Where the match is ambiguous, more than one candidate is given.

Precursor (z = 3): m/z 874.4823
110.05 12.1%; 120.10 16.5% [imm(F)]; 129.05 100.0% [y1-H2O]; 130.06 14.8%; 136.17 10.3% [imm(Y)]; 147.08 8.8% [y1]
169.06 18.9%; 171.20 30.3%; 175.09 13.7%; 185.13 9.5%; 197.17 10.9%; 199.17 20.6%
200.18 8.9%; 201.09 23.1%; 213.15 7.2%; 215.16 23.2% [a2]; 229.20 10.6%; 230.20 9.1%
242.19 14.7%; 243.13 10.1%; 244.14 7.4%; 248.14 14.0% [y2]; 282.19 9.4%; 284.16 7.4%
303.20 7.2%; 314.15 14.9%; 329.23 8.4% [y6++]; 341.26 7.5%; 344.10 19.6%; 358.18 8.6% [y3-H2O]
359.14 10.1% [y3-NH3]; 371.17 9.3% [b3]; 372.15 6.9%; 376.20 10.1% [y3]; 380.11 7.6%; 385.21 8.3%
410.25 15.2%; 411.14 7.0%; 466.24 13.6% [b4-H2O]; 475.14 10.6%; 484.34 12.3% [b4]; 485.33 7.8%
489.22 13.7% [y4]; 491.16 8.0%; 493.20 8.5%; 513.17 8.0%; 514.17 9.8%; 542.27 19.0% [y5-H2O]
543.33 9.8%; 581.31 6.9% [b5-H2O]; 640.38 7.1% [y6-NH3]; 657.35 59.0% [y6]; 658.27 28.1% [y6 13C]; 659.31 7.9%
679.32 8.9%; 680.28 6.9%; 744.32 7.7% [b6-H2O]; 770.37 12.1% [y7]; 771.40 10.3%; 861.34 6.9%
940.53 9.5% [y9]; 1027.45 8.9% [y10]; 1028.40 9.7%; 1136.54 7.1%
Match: ELKLDYTLKPMDFSGIIPALQTK
Reliability: 99%
Modified residues: none
Formula: C121H197N27O35S
Theoretical neutral mass: 2620.4186 Da
Explained intensity: 48%
Order taken from the database: E1-K3, D5-F13, G15-I16, P18-A19

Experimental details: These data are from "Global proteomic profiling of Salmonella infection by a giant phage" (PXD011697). Taxon: Salmonella phage SPN3US. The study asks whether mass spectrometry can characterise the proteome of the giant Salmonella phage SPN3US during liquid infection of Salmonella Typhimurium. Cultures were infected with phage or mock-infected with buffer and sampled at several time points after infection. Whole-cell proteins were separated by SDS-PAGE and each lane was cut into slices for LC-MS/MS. Experimental condition: material: cells; medium: M9CA medium with glucose. Protease for the digest: trypsin. The instrument was Orbitrap Fusion Lumos. Fragment m/z values are accurate only to about 0.5.